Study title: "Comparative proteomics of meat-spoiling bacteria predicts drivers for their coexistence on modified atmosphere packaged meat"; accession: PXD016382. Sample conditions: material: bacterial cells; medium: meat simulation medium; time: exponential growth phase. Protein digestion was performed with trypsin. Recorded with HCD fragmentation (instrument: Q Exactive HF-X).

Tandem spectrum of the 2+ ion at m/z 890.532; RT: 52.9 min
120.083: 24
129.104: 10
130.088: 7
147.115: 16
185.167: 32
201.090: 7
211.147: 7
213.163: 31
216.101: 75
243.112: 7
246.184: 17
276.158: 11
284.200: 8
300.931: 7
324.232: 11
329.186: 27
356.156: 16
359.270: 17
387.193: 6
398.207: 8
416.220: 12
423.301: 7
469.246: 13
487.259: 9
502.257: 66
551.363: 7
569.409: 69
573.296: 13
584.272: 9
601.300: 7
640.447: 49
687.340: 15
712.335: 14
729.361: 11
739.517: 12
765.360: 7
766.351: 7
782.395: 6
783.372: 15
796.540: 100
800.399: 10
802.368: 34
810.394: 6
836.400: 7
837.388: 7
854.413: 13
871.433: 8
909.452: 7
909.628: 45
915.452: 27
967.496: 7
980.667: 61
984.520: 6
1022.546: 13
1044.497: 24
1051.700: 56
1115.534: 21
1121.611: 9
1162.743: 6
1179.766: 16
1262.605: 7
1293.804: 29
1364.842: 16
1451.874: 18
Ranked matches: {"TNLSANQAAIGVAPIIVK": "99%"}
Modified residues: none
Monoisotopic mass: 1779.0254 Da
Protein match: Putative hemin transport system permease protein HrtB (KII88_06095, A0AB35FZY4)
Residues: 78-95
Taxon: Leuconostoc gelidum
Labelled peaks:
y1 147.12
y2 246.18
y3 359.27
y5 569.41
y6 640.45
y7 739.52
y8 796.54
y9 909.63
y10 980.67
y11 1051.70
y12 1179.77
y13 1293.80
y14 1364.84
y15 1451.87
b2 216.10
b3 329.19
b4 416.22
b5 487.26
b6 601.30
b7 729.36
b8 800.40
b9 871.43
b10 984.52
y1-H2O 129.10
y1-NH3 130.09
y12-NH3 1162.74
b4-H2O 398.21
b5-H2O 469.25
b6-NH3 584.27
b7-NH3 712.34
b8-H2O 782.40
b8-NH3 783.37
b9-NH3 854.41
b10-NH3 967.50
int IV-CO 185.17
int PI 211.15
int IV 213.16
int NQ 243.11
int PII 324.23
int PIIV 423.30